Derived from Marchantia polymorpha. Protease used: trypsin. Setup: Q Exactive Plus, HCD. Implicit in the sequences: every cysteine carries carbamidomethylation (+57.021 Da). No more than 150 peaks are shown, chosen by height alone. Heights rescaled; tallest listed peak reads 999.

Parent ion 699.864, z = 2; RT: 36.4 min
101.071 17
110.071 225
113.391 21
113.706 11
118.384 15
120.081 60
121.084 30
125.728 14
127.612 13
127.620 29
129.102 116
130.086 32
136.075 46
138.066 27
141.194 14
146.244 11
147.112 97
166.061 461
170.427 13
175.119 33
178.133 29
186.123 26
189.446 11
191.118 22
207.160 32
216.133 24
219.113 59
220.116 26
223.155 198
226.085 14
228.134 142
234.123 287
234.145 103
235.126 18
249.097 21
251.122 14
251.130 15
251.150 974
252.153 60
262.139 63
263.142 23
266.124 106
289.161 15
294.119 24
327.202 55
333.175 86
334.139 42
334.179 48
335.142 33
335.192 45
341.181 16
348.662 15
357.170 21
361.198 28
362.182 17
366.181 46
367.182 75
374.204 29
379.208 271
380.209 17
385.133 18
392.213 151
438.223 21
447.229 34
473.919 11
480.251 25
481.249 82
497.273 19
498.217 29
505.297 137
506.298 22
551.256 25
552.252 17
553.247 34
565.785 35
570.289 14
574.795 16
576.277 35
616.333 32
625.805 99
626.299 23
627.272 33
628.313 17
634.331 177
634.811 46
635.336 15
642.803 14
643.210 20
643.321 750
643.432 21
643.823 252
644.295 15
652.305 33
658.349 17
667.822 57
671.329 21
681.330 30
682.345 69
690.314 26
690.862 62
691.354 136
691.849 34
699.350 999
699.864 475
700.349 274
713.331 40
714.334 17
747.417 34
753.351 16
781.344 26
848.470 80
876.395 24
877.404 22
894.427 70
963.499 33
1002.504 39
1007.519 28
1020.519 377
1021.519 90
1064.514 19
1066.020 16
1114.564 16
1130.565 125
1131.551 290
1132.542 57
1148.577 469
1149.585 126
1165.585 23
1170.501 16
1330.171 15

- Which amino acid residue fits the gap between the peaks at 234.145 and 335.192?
  The distance between the peaks is 101.047, which fits the residue mass of threonine (T), 101.048.

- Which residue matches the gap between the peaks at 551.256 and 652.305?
  The peaks are 101.049 apart, matching threonine (T) with residue mass 101.048.

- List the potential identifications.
  IHQGDTIELGTSK (secure, 99%)

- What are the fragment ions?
  251.150 b2, 643.321 y12²⁺, 699.864 prec²⁺, 1148.577 y11, 1020.519 y10, 1131.551 y11-NH3, 379.208 b3, 643.823 y12²⁺ isotope, 110.071 imm. H, 223.155 a2, 392.213 y4, 505.297 y5, 691.354 prec-NH3²⁺, 1149.585 y11 isotope, 1130.565 y11-H2O, 129.102 y1-H2O, 266.124 internal-HQ, 234.145 y2, 147.112 y1, 1021.519 y10 isotope, 848.470 y8, 894.427 b8, 690.862 prec-H2O²⁺, 252.153 b2 isotope, 634.811 y12-NH3²⁺, 335.192 y3, 1002.504 y10-H2O, 565.785 y11-H2O²⁺, 691.849 prec-NH3²⁺ isotope, 747.417 y7, 963.499 y9, 652.305 b6, 130.086 y1-NH3, 616.333 y6-H2O, 374.204 y4-H2O, 361.198 b3-H2O, 1007.519 b9, 551.256 b5, 216.133 y2-H2O, 1165.585 b11, 506.298 y5 isotope, 380.209 b3 isotope, 362.182 b3-NH3, 101.071 imm. Q, 574.795 y11²⁺

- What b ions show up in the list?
  b2, b3, b5, b6, b8, b9 and b11.

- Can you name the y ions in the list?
  y1, y2, y3, y4, y5, y7, y8, y9, y10, y11 and y12.

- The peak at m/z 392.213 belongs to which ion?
  m/z 392.213 represents y4, namely the last 4 residues (GTSK), charge 1+.